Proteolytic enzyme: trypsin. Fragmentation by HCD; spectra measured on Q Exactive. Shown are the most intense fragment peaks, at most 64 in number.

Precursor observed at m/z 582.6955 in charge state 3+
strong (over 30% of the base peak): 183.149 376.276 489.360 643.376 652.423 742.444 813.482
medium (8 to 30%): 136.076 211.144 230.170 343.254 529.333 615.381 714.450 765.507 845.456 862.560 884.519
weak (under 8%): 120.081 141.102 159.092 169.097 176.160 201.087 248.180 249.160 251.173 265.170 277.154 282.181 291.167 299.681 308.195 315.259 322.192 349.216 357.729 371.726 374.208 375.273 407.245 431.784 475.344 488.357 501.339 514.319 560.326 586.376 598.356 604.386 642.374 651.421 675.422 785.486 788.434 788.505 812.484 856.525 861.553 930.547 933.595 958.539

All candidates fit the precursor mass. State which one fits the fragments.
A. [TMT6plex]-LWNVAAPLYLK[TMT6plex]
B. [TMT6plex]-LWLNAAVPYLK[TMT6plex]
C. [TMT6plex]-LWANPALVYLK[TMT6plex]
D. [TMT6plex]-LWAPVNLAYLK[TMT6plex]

Choose A, [TMT6plex]-LWNVAAPLYLK[TMT6plex].

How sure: 99%
Peak identities: 136.076 immonium Y, 141.102 internal-AP-28, 159.092 immonium W, 169.097 internal-AP, 183.149 internal-PL-28, 211.144 internal-PL, 230.170 cleaved tag, 249.160 internal-LY-28, 277.154 internal-LY, 282.181 internal-APL, 315.259 a1, 343.254 b1, 374.208 internal-PLY, 376.276 y1, 431.784 y5^2, 489.360 y2, 501.339 a2, 529.333 b2, 615.381 a3, 643.376 b3, 652.423 y3, 714.450 a4, 742.444 b4, 765.507 y4, 785.486 a5, 813.482 b5, 856.525 a6, 862.560 y5, 884.519 b6, 933.595 y6